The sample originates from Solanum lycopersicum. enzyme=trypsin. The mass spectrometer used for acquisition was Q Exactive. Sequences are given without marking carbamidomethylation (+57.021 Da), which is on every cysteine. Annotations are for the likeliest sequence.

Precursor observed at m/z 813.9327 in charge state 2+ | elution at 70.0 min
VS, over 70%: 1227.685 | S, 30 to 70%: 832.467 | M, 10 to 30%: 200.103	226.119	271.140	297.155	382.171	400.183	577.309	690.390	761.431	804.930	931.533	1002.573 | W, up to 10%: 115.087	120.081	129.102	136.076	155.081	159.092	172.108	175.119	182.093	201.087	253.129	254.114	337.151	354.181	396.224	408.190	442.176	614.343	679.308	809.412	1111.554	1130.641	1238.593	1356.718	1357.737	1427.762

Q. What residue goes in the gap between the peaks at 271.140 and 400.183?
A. The peaks are 129.043 apart, matching glutamate (E) with residue mass 129.043.

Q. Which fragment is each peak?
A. 1227.685: y12, 832.467: y8, 577.309: y5, 931.533: y9, 1002.573: y10, 226.119: int. PQ, 382.171: b4-H2O, 200.103: b2, 271.140: b3, 297.155: int. PQA, 761.431: y7, 690.390: y6, 400.183: b4, 804.930: parent-H2O 2+, 614.343: y12 2+, 254.114: b3-NH3, 182.093: b2-H2O, 396.224: int. PQAV, 175.119: y1, 1427.762: y14, 172.108: a2, 120.081: immonium F, 679.308: b7-NH3, 1130.641: y11, 201.087: int. AE, 253.129: b3-H2O, 1356.718: y13

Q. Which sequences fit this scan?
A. QAAEPQAVAALPTFGR (99%)

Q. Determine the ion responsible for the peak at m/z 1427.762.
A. The identity of the m/z 1427.762 peak is y14: the last 14 residues (AEPQAVAALPTFGR), charge 1+.

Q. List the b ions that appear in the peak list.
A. b2, b3 and b4.

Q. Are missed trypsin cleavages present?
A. Missed sites: 0.

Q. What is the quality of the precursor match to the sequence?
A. Using the theoretical m/z of 813.9336, one obtains an error of -1.0 ppm.